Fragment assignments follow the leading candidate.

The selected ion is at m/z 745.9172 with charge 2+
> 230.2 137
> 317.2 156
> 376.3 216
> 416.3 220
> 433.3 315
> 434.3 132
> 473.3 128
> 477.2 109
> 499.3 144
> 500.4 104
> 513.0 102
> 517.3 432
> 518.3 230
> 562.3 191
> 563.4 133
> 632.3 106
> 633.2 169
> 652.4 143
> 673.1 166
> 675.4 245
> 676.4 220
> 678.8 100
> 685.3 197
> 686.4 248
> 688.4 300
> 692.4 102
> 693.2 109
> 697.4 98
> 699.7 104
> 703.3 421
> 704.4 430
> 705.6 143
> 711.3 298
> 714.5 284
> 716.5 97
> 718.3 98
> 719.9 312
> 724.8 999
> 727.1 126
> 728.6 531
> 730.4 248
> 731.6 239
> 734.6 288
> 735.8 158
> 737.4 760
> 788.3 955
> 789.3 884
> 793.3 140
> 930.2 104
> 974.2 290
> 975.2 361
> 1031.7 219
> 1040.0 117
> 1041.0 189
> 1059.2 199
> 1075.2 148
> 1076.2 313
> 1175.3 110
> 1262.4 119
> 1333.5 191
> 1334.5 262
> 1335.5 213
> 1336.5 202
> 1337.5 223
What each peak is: 317.2: b1, 376.3: y1, 416.3: b2, 433.3: y2, 499.3: b3-H2O, 517.3: b3, 562.3: y3, 675.4: a4, 685.3: b4-H2O, 703.3: b4, 788.3: y5
Match: (+229.16)-SVTWPEEGK(+229.16)
Confidence: near certain, 99%
Modified residues: a TMT 6/10/11-plex tag on the N-terminus and a TMT 6/10/11-plex tag on K9 | Calculated mass: 1489.8182 Da | Bonds covered: 7 of 8 | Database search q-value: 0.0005 | Precursor neutral mass: 1489.820 Da | Order taken from the database: P5-E6

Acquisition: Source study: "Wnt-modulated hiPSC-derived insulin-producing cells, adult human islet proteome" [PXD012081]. Sample organism: Homo sapiens. Protease for the digest: trypsin. Spectra from Orbitrap Fusion, fragmentation method CID. Fragment m/z values are accurate only to about 0.5.